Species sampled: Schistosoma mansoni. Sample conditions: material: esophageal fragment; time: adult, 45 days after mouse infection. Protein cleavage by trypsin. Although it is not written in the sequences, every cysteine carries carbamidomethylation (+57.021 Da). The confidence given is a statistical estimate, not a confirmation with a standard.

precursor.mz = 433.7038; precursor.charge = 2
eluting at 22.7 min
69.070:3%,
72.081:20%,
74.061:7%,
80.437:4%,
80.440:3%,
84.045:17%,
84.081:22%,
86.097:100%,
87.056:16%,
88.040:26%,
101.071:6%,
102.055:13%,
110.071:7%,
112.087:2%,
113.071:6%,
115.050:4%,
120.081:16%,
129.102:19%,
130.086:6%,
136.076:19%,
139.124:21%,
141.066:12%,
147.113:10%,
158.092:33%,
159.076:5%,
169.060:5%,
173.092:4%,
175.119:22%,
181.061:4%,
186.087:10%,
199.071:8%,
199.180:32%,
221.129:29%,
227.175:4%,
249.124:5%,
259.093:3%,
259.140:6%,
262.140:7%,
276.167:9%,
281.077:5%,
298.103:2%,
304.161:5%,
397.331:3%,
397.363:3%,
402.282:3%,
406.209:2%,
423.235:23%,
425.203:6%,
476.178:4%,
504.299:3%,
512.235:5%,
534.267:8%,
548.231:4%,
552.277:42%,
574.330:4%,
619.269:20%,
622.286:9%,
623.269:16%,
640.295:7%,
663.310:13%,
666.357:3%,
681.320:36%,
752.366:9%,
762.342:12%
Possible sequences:
  NAEEFTR: 0.99
Elemental formula: C36H55N11O14; Share of listed intensity explained: 36%; Backbone bonds with an ion: 5 of 6; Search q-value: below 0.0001; Species: Schistosoma mansoni; Measured neutral mass: 865.393 Da; Residues whose order the peaks leave open: N1-A2
Peak assignments:
* 175.119 = y_1
* 276.167 = y_2
* 423.235 = y_3
* 552.277 = y_4
* 681.320 = y_5
* 186.087 = b_2
* 259.140 = y_2-NH3
* 406.209 = y_3-NH3
* 534.267 = y_4-H2O
* 663.310 = y_5-H2O
* 169.060 = b_2-NH3
* 298.103 = b_3-NH3
* 87.056 = a_1
* 158.092 = a_2
* 74.061 = imm T
* 84.045 = imm E-H2O
* 102.055 = imm E
* 112.087 = imm R-NH3
* 120.081 = imm F